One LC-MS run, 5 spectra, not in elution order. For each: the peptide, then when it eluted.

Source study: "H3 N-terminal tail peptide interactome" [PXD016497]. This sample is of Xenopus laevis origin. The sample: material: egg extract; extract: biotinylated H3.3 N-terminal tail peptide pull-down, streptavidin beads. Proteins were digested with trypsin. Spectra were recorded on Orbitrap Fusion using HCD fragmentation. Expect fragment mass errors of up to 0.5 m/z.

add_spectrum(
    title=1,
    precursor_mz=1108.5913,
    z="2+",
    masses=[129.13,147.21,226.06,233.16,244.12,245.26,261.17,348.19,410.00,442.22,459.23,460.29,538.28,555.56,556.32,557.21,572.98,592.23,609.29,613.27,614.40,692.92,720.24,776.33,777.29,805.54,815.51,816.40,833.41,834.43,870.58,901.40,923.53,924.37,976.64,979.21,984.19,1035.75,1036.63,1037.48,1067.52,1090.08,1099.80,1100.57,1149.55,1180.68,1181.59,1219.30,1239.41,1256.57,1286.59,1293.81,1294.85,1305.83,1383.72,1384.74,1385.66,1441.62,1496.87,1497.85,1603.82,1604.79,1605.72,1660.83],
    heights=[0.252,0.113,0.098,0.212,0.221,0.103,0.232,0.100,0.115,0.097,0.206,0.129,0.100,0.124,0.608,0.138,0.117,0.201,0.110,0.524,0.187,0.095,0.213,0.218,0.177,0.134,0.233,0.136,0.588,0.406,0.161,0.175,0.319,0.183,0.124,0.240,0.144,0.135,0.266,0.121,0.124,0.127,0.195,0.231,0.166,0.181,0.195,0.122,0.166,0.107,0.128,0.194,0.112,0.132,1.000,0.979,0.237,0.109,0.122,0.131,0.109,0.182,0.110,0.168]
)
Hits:
- FISEDKLPHLLFYGPPGTGK - confident, 99%
Labelled peaks: 129.13 -> y1-H2O; 147.21 -> y1; 233.16 -> a2; 244.12 -> b2-NH3; 261.17 -> b2; 348.19 -> b3; 442.22 -> y5-NH3; 459.23 -> y5 or b4-H2O; 538.28 -> y6-H2O; 556.32 -> y6; 557.21 -> y6 isotope; 592.23 -> b5; 613.27 -> y7; 614.40 -> y7 isotope; 720.24 -> b6; 776.33 -> y8; 815.51 -> b7-H2O; 833.41 -> b7; 834.43 -> b7 isotope; 870.58 -> y16++ or b15-H2O++; 923.53 -> y9; 924.37 -> y9 isotope; 1036.63 -> y10; 1037.48 -> y10 isotope; 1067.52 -> b9; 1099.80 -> parent-H2O++; 1149.55 -> y11; 1180.68 -> b10; 1286.59 -> y12; 1293.81 -> b11; 1294.85 -> b11 isotope; 1383.72 -> y13; 1384.74 -> y13 isotope; 1496.87 -> y14; 1497.85 -> y14 isotope; 1603.82 -> b13; 1660.83 -> b14
tR = 70.2 min

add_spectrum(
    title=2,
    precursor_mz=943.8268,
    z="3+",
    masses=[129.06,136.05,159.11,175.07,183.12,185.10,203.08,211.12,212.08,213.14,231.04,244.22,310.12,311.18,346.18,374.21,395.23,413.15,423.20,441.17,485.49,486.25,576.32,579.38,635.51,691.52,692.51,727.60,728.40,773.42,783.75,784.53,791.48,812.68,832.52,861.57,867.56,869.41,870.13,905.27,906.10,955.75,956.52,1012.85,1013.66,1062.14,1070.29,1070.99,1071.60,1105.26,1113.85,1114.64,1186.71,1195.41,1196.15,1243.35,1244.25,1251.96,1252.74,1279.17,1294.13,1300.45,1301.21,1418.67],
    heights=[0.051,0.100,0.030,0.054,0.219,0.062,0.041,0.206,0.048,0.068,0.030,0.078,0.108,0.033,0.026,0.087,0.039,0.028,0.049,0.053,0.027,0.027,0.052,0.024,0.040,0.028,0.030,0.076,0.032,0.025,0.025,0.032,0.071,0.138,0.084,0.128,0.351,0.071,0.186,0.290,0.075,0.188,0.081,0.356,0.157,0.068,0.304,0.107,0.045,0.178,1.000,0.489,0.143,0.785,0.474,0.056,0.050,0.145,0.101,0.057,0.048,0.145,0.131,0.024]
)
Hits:
- ETPLYSDNTANGIALLWAPRPFNLR - confident, 99%
Labelled peaks: 136.05 -> Y immonium; 159.11 -> W immonium; 175.07 -> y1; 203.08 -> a2; 213.14 -> b2-H2O; 231.04 -> b2; 310.12 -> b3-H2O; 423.20 -> b4-H2O; 441.17 -> b4; 576.32 -> a5; 635.51 -> y10++; 691.52 -> b6; 727.60 -> y12++; 812.68 -> y14++; 867.56 -> y23+++; 869.41 -> y15++; 905.27 -> y16++; 955.75 -> y17++; 1012.85 -> y18++; 1070.29 -> y19++; 1113.85 -> y20++; 1195.41 -> y21++; 1251.96 -> y22++; 1300.45 -> y23++
tR = 99.9 min

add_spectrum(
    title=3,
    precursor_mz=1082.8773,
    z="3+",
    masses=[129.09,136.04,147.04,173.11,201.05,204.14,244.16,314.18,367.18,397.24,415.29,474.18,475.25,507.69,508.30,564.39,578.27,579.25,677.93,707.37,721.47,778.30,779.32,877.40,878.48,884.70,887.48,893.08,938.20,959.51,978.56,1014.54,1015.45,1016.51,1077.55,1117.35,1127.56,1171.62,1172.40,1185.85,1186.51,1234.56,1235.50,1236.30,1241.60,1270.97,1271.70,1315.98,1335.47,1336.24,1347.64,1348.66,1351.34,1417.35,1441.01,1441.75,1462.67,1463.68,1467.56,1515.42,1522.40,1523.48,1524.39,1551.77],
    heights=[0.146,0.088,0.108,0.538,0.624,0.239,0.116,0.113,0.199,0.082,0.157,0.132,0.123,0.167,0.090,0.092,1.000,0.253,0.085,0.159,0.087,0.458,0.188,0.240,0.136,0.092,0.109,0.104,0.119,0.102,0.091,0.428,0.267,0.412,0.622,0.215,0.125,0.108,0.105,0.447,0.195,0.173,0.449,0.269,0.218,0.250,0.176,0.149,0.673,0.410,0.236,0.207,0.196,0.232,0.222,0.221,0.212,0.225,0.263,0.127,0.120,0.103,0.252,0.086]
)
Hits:
- TVITMAADRGAFIDQSQSLNIHVAEPNYGK - confident, 99%
Labelled peaks: 129.09 -> y1-H2O; 136.04 -> Y immonium; 147.04 -> y1; 173.11 -> a2; 201.05 -> b2; 204.14 -> y2; 314.18 -> b3; 367.18 -> y3; 397.24 -> b4-H2O; 415.29 -> b4; 507.69 -> y9++; 564.39 -> y10++; 578.27 -> y5; 579.25 -> y5 isotope; 677.93 -> y12++; 707.37 -> y6; 721.47 -> y13++; 778.30 -> y7; 779.32 -> y7 isotope; 877.40 -> y8; 878.48 -> y8 isotope; 893.08 -> y16++; 959.51 -> b9; 978.56 -> y27+++; 1014.54 -> y9; 1015.45 -> y9 isotope; 1016.51 -> b10; 1117.35 -> b21++; 1127.56 -> y10; 1185.85 -> b22++; 1234.56 -> b12; 1235.50 -> b23++; 1241.60 -> y11; 1270.97 -> b24++ or y23-H2O++; 1315.98 -> y24++; 1335.47 -> b25++; 1347.64 -> b13; 1348.66 -> b13 isotope; 1351.34 -> y25++; 1441.01 -> b27++; 1441.75 -> y13; 1462.67 -> b14; 1463.68 -> b14 isotope; 1467.56 -> y27++; 1522.40 -> b28++; 1551.77 -> y14-H2O
tR = 66.9 min

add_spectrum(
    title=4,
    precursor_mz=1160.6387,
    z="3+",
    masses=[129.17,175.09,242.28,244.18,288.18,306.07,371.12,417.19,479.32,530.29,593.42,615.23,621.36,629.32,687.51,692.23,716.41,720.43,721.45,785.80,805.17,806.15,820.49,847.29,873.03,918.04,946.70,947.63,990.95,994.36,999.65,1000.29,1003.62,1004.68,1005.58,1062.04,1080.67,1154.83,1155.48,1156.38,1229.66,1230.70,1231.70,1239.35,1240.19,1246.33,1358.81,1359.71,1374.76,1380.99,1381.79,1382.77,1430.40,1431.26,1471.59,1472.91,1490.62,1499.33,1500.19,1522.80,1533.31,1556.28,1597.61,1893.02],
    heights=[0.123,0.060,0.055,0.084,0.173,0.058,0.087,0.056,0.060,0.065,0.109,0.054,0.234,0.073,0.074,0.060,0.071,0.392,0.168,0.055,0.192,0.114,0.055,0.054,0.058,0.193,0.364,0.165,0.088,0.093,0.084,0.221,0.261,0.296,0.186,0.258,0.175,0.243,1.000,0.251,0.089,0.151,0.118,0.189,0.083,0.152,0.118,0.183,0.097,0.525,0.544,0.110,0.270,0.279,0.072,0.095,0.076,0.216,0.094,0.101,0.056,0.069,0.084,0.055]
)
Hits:
- LKELHVGNNQIQTLGPEHLQNLSSLSVLELR - confident, 99%
Labelled peaks: 175.09 -> y1; 242.28 -> b2; 288.18 -> y2; 371.12 -> b3; 417.19 -> y3; 530.29 -> y4; 593.42 -> a5; 621.36 -> b5; 629.32 -> y5; 716.41 -> y6; 720.43 -> b6; 721.45 -> b6 isotope; 805.17 -> y14++; 918.04 -> y16++; 946.70 -> y17++; 999.65 -> y27+++; 1003.62 -> y9; 1062.04 -> b19++; 1154.83 -> parent-H2O+++; 1230.70 -> y11; 1231.70 -> y11 isotope; 1239.35 -> b22++; 1358.81 -> y12; 1374.76 -> b12; 1380.99 -> y25++; 1430.40 -> y26++
tR = 73.7 min

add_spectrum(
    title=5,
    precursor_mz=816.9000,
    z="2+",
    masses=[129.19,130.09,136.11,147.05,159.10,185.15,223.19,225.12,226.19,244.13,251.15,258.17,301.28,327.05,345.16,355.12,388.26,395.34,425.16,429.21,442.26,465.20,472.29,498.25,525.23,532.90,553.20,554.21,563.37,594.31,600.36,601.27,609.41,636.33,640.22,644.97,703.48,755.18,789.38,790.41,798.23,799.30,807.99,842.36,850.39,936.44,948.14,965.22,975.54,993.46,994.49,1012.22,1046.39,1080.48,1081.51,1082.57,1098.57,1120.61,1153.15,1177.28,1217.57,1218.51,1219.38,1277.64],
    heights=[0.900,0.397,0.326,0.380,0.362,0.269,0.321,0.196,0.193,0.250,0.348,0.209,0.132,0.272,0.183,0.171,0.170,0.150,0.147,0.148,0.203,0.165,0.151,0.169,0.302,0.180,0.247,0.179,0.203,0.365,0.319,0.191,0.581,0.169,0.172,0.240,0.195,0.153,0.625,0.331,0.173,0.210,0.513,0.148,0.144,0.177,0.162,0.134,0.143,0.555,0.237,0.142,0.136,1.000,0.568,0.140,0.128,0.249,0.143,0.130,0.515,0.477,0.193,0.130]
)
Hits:
- GTWAHSGFPEIAFGR - confident, 99%
Labelled peaks: 327.05 -> b3-H2O; 345.16 -> b3; 395.34 -> y7++; 525.23 -> a5; 553.20 -> b5; 563.37 -> y5; 609.41 -> y11++; 640.22 -> b6; 644.97 -> y12++; 789.38 -> y7; 790.41 -> y7 isotope; 807.99 -> parent-H2O++; 936.44 -> y8; 993.46 -> y9; 994.49 -> y9 isotope; 1080.48 -> y10; 1081.51 -> y10 isotope; 1217.57 -> y11; 1218.51 -> y11 isotope
tR = 60.2 min